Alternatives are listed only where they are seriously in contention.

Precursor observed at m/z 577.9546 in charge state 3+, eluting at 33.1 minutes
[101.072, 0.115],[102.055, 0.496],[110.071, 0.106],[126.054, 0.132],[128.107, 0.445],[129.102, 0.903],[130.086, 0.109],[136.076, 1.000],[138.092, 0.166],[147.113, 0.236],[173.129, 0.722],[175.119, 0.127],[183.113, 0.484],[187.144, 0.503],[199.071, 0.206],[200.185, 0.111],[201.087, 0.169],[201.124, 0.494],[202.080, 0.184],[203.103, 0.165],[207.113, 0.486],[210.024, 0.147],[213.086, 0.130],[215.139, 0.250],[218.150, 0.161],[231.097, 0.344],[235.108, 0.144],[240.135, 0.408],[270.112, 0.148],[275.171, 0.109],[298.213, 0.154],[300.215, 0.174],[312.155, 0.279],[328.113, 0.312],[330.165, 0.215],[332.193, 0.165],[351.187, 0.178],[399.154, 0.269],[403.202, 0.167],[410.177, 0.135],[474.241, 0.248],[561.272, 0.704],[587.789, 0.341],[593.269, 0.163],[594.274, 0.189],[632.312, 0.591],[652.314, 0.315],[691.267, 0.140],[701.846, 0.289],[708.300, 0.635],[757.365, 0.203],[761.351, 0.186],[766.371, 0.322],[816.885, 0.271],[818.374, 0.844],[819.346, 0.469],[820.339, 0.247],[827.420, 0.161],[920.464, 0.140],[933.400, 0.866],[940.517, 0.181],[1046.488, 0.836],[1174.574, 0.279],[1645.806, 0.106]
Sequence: VTEVEKLDGEASANNR, firm
Error: -0.9 ppm
Share of listed intensity explained: 50%
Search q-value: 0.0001
Order not shown by the fragments: none
Peaks accounted for: {"933.400": "y9", "818.374": "y8", "1046.488": "y10", "173.129": "a2", "561.272": "y5", "632.312": "y6", "102.055": "imm(E)", "201.124": "b2", "183.113": "b2-H2O", "231.097": "TE internal", "587.789": "y11++", "766.371": "y14++", "652.314": "y12++", "701.846": "y13++", "312.155": "b3-H2O", "1174.574": "y11", "816.885": "y15++", "474.241": "y4", "330.165": "b3", "757.365": "y14-H2O++", "761.351": "y7", "201.087": "EA internal", "403.202": "y3", "203.103": "TE-CO internal", "213.086": "TE-H2O internal", "175.119": "y1"}

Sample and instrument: Digestion was done with trypsin. Instrument = Q Exactive; fragmentation = HCD.